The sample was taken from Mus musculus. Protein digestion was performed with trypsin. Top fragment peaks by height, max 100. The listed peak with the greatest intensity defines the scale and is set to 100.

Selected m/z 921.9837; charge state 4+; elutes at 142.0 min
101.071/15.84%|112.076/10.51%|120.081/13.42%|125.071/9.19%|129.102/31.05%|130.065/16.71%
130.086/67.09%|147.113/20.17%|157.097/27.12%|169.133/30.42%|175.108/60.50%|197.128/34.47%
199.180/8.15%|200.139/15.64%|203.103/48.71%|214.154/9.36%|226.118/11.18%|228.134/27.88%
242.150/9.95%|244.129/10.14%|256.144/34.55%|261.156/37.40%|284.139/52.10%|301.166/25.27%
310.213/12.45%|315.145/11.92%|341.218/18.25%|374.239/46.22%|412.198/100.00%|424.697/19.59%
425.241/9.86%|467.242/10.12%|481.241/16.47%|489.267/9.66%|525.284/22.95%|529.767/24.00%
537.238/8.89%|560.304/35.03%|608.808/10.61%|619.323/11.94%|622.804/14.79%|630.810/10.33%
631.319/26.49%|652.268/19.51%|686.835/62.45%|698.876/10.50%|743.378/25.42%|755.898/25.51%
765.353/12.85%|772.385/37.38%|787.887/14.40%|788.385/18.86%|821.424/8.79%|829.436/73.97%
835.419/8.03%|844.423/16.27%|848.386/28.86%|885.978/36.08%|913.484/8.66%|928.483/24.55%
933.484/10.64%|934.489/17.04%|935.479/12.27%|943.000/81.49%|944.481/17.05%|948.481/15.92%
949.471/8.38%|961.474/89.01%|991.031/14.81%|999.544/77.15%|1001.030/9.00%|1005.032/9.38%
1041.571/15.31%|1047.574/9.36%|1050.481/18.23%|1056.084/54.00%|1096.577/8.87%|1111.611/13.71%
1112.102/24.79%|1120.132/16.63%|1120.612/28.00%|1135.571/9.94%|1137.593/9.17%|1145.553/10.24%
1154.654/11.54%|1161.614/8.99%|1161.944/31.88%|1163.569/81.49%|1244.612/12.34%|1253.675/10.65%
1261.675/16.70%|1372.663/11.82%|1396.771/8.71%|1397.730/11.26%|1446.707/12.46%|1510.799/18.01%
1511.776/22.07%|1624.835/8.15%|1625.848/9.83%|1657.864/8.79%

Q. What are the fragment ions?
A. int PWQ 412.198, y_16++ 943.000, b_11 1163.569, y_17++ 999.544, y_14++ 829.436, y_1-NH3 130.086, a_2 175.108, y_18++ 1056.084, int PW 284.139, b_2 203.103, y_3 374.239, y_2 261.156, y_7 772.385, y_15++ 885.978, y_5 560.304, int PW-CO 256.144, int PV 197.128, y_30+++ isotope 1161.944, y_1-H2O 129.102, int PV-CO 169.133, int LN 228.134, y_13++ 755.898, y_8 928.483, int LPWQ 525.284, y_1 147.113, b_14++ isotope 788.385, int LLN 341.218, b_10 1050.481, y_13 1510.799, y_16-NH3++ 934.489, y_21++ 1261.675, b_15++ 844.423, Q immonium 101.071, int LN-CO 200.139, y_9 1041.571, y_17-NH3++ 991.031, b_14++ 787.887, y_19-NH3++ 1111.611, F immonium 120.081, b_13 1446.707, int PVI 310.213, int PVIDGH 619.323, int WQ 315.145, y_10 1154.654, y_12++ 698.876, b_12++ 630.810, b_11-H2O 1145.553, y_2-NH3 244.129, int QL 242.150, a_11 1135.571, int PVID 425.241, y_4 489.267, int QL-CO 214.154, y_18-NH3++ 1047.574, y_30+++ 1161.614, b_8 821.424, y_14 1657.864, b_17-NH3++ 949.471, b_15-H2O++ 835.419

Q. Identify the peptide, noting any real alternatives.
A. TTPVIDGHNDLPWQLLNLFNNQLLRPDADLNK (0.99)

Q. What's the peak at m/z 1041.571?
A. m/z 1041.571 is identified as y_9, representing the last 9 residues (LRPDADLNK), charge 1+.

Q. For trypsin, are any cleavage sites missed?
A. No.

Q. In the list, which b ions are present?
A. b2, b8, b10, b11, b12, b13, b14 and b15.